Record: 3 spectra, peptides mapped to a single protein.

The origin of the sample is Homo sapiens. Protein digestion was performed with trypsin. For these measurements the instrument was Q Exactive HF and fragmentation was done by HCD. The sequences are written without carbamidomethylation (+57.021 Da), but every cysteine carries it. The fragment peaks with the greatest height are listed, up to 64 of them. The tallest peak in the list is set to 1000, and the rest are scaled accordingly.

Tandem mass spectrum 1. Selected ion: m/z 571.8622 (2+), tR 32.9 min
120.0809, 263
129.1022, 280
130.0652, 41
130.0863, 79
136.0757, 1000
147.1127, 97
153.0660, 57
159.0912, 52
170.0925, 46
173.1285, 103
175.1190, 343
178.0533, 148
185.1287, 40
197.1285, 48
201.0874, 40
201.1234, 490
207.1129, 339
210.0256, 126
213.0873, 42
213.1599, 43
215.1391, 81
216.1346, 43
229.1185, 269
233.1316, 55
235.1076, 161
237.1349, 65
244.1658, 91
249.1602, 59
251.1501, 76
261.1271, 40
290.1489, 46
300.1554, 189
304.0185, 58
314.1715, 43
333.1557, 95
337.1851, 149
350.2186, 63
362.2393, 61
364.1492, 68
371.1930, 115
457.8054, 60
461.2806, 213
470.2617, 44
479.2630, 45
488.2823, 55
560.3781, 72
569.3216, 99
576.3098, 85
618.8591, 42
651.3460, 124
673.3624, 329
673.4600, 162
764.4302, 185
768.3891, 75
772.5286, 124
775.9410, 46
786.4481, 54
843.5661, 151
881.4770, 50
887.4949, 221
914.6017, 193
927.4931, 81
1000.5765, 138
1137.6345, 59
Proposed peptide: DLAAVLVVSKK
Conf.: confident, 99%
Alternative assignments: none
Annotation:
  129.10 y1-H2O
  130.09 y1-NH3
  147.11 y1
  201.12 a2
  229.12 b2
  300.16 b3
  362.24 y3
  371.19 b4
  457.81 y9^2
  470.26 b5
  560.38 y5
  673.46 y6
  772.53 y7
  843.57 y8
  914.60 y9

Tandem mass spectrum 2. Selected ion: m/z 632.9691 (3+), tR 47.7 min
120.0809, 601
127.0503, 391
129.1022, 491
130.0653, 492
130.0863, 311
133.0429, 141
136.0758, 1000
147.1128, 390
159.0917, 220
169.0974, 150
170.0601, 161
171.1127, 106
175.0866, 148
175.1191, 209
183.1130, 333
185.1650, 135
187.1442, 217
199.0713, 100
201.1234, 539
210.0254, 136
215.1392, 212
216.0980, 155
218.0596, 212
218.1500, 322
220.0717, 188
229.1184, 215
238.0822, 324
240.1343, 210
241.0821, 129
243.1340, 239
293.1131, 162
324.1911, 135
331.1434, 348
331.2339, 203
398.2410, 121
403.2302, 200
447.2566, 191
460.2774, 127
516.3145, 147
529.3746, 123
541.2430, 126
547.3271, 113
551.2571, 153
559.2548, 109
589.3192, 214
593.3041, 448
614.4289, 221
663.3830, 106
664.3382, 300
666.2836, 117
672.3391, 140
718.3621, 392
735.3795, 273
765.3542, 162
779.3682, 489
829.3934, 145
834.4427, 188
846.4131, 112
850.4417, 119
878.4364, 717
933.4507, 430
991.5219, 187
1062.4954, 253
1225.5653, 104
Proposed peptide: EVLGCLYESQEEELAK
Conf.: confident, 99%
Alternative assignments: none
Annotation:
  129.10 y1-H2O
  130.09 y1-NH3
  133.04 immonium C(cam)
  136.08 immonium Y
  147.11 y1
  201.12 a2
  218.15 y2
  229.12 b2
  324.19 b3-H2O
  331.14 int LGC
  331.23 y3
  460.28 y4
  541.24 b5-H2O
  559.25 b5
  589.32 y5
  672.34 b6
  718.36 y6
  829.39 y7-NH3
  846.41 y7
  933.45 y8
  1062.50 y9
  1225.57 y10

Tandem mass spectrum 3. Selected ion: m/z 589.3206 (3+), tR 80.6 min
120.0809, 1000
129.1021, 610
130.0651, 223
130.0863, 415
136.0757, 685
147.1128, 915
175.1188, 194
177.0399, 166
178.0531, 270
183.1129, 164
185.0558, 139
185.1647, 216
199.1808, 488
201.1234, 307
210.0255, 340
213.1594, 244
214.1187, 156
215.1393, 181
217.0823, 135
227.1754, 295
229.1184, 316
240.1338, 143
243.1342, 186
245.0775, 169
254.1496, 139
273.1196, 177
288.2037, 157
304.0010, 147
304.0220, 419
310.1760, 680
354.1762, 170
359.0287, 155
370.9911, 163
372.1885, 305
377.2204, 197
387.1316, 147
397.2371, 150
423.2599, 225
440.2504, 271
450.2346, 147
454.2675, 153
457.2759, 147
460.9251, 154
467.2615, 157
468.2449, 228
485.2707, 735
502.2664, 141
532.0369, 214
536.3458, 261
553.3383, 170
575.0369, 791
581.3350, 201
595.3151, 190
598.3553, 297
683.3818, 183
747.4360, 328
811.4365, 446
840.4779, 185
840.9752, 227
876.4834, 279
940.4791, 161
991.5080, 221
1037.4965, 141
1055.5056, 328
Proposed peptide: LSANVLLDEGAM[Oxidation]LLYK
Conf.: confident, 99%
Alternative assignments: none
Annotation:
  129.10 y1-H2O
  130.09 y1-NH3
  136.08 immonium Y
  147.11 y1
  183.11 b2-H2O
  201.12 b2
  254.15 b3-H2O
  273.12 int SAN
  310.18 y2
  372.19 int SANV
  423.26 y3
  457.28 a5
  467.26 b5-H2O
  468.24 b5-NH3
  485.27 b5
  536.35 y4
  581.34 b6-NH3
  598.36 b6
  683.38 y5
  747.44 y7-CH4SO
  811.44 y7
  876.48 y8-CH4SO
  940.48 y8
  991.51 y9-CH4SO
  1037.50 y9-H2O
  1055.51 y9

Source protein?
NACHT, LRR and PYD domains-containing protein 7 (NLRP7, Q8WX94).

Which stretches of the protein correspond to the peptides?
EVLGCLYESQEEELAK (570-585), LSANVLLDEGAMLLYK (796-811), DLAAVLVVSKK (837-847).

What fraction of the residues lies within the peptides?
Residues covered: 43; residues in the protein: 980; coverage: 4%.